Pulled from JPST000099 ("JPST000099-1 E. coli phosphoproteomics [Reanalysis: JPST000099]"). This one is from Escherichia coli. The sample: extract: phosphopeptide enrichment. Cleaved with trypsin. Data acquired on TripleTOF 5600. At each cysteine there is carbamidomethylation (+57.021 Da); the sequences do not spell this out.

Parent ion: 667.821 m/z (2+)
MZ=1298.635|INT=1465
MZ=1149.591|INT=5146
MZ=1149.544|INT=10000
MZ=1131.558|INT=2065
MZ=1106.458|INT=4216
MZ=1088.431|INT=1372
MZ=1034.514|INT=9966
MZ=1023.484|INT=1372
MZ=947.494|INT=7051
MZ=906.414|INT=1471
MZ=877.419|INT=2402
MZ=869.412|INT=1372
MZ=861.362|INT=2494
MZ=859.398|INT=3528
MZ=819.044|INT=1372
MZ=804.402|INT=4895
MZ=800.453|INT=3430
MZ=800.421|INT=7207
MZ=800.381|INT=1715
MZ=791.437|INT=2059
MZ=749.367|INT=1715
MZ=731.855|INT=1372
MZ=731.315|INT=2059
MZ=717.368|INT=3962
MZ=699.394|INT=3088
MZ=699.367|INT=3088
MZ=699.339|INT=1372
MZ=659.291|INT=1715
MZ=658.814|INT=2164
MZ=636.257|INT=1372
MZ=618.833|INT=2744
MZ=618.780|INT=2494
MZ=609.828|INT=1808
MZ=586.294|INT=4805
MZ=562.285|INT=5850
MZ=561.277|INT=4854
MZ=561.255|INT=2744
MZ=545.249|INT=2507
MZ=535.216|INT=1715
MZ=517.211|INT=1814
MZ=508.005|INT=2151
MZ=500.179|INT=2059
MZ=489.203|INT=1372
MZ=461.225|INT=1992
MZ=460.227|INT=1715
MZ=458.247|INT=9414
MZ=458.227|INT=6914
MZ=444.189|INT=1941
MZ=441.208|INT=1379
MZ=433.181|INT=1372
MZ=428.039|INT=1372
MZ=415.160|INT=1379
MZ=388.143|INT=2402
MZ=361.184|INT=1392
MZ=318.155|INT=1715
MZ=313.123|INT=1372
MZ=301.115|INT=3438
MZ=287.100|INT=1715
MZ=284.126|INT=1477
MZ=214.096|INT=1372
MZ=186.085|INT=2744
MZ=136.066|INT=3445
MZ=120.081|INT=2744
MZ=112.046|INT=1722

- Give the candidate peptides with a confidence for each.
  GQDSFTIQPGER [very high, 99%]

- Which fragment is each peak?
  - 361.184: y3
- 458.227: y4
- 586.294: y5
- 699.367: y6
- 800.421: y7
- 947.494: y8
- 1034.514: y9
- 1149.544: y10
- 186.085: b2
- 301.115: b3
- 388.143: b4
- 535.216: b5
- 636.257: b6
- 877.419: b8
- 441.208: y4-NH3
- 1131.558: y10-H2O
- 517.211: b5-H2O
- 859.398: b8-H2O
- 658.814: prec-H2O 2+
- 659.291: prec-NH3 2+
- 120.081: immonium F

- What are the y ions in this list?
  y3, y4, y5, y6, y7, y8, y9 and y10.